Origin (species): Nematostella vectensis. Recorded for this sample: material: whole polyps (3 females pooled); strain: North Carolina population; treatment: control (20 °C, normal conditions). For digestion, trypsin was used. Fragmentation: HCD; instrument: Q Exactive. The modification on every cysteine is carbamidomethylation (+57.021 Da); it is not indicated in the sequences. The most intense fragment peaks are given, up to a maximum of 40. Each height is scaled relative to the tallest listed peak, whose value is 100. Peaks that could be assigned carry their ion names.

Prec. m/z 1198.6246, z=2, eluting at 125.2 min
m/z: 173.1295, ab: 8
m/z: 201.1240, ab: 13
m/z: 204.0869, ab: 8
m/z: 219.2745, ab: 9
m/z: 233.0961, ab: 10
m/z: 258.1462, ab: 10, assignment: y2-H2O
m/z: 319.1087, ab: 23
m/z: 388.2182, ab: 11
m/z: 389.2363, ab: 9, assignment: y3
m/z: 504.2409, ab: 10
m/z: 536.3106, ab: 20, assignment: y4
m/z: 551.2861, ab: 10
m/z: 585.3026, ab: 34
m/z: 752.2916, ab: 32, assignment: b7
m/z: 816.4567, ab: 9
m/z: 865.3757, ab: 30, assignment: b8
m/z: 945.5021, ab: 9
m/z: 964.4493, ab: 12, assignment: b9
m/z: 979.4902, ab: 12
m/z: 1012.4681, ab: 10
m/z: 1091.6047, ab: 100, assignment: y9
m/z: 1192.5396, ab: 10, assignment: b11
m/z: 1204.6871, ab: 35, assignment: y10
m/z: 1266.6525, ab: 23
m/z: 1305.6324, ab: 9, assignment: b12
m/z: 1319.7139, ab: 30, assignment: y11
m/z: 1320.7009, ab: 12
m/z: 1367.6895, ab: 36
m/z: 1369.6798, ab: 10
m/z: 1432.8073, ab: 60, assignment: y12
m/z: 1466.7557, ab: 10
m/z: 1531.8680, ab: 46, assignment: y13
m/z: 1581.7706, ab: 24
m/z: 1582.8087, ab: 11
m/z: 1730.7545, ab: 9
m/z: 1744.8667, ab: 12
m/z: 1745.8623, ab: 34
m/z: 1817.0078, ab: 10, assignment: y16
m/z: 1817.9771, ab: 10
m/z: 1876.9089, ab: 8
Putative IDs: {"VFDSMGDIVLDIPHAHIFLEK": "probable"}
Mods: none | Molecular formula: C111H170N26O31S | Calculated mass: 2395.2246 Da | Mass error: +4.2 ppm | Matched intensity: 52% | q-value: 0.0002 | Observed mass: 2395.235 Da